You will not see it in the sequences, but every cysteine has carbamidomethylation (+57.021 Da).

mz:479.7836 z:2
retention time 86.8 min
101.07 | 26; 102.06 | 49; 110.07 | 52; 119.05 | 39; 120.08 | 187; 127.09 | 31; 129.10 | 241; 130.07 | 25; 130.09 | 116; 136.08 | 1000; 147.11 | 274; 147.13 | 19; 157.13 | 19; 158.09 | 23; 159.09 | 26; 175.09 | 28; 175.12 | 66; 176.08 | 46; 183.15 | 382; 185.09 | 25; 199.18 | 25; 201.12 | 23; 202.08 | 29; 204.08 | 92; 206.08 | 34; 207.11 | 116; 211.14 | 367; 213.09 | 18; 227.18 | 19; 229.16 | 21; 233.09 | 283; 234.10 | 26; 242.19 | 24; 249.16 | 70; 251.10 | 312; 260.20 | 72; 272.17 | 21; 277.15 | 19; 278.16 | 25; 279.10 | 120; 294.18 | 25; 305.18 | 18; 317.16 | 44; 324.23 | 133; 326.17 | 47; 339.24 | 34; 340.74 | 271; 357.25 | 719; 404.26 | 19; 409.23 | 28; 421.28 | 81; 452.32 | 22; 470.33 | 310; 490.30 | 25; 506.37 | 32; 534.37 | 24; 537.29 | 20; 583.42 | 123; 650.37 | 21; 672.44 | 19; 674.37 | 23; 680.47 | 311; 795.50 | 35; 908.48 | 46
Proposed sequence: YDPILPLK (0.99)
PTMs: none; Precursor mass error: -0.9 ppm; Share of listed intensity explained: 75%; Cleavages seen: 7 of 7; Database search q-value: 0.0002; Precursor neutral mass: 957.553 Da
Explained peaks: 129.10 y1-H2O, 130.09 y1-NH3, 136.08 imm. Y, 147.11 y1, 183.15 internal-PI-CO, 185.09 internal-DP-CO, 199.18 internal-IL-CO, 211.14 internal-PI, 213.09 internal-DP, 227.18 internal-IL, 242.19 y2-H2O, 251.10 a2, 260.20 y2, 279.10 b2, 324.23 internal-PIL, 326.17 internal-DPI, 339.24 y3-H2O, 340.74 y6^2, 357.25 y3, 421.28 internal-PILP, 470.33 y4, 534.37 internal-PILPL, 583.42 y5, 680.47 y6, 795.50 y7

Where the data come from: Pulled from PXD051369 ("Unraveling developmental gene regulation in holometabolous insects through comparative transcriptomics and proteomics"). Organism of origin: Bombyx mori. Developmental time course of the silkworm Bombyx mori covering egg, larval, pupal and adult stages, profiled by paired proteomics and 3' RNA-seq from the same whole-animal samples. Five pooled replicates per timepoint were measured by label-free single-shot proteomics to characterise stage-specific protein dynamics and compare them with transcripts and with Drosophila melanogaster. Sample details: material: whole animal; time: egg, freshly laid (white); stage: egg. Peptides were generated by digestion with trypsin. The measurements used Orbitrap Exploris 480 as the mass spectrometer and HCD for fragmentation.